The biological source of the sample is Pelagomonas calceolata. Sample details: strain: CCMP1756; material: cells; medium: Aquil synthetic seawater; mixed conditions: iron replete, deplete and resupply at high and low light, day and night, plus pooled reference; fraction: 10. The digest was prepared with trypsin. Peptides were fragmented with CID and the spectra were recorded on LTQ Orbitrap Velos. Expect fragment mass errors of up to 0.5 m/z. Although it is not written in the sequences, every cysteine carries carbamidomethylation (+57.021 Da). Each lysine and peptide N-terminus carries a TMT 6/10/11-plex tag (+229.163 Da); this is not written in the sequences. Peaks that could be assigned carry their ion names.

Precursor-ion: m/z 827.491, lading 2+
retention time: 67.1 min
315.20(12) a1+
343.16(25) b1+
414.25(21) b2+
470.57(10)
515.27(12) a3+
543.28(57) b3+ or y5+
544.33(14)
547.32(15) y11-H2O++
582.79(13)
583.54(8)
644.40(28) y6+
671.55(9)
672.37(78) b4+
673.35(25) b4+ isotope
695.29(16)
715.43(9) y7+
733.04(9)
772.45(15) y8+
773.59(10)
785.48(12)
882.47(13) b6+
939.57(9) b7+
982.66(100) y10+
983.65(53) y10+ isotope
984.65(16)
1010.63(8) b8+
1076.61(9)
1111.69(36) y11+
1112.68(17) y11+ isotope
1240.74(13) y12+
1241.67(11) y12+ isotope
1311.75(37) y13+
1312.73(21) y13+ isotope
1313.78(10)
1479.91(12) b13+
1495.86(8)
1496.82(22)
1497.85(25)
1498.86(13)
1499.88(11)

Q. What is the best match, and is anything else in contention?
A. LAEEPLGATAALLR
P(correct): 99%

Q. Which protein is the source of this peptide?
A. Uncharacterized protein (PECAL_1P11700, A0A8J2S6M6), residues 5 to 18.